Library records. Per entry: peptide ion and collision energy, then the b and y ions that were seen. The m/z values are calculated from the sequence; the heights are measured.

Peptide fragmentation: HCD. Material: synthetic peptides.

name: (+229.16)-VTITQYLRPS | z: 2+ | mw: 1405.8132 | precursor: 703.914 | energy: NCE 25
          MZ    Intensity   assignment
======================================
     203.103           13           y2
     329.239           33           b1
     359.204            5           y3
     430.286            7           b2
     472.288            2           y4
     543.370            7           b3
     602.866          100         b8++
     635.351            3           y5
     644.418            3           b4
     651.393            7         b9++
     864.457            5           y7
     935.540            2           b6
     977.541            3           y8
    1078.589           14           y9
$$$$

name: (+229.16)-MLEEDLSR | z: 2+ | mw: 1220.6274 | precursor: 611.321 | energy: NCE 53
          MZ    Intensity   assignment
======================================
     175.119          100           y1
     262.151           16           y2
     361.211           74           b1
     375.235           51           y3
     474.295           35           b2
     490.262            7           y4
     603.337           33           b3
     619.305            3           y5
     732.380            9           b4
     748.347            2           y6
     847.407           14           b5
$$$$

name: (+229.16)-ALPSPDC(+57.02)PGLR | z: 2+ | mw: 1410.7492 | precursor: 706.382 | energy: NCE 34
          MZ    Intensity   assignment
======================================
     175.119           18           y1
     301.207           81           b1
     407.697            2         y7++
     414.291           87           b2
     442.277           12           y4
     499.740            2         y9++
     511.344            2           b3
     556.282            2        y10++
     598.376           16           b4
     602.308          100           y5
     717.335            2           y6
     810.456           43           b6
     814.388            8           y7
     901.420            4           y8
     970.487            9           b7
     998.472           61           y9
    1111.556           12          y10
    1124.561            2           b9
    1237.645            2          b10
$$$$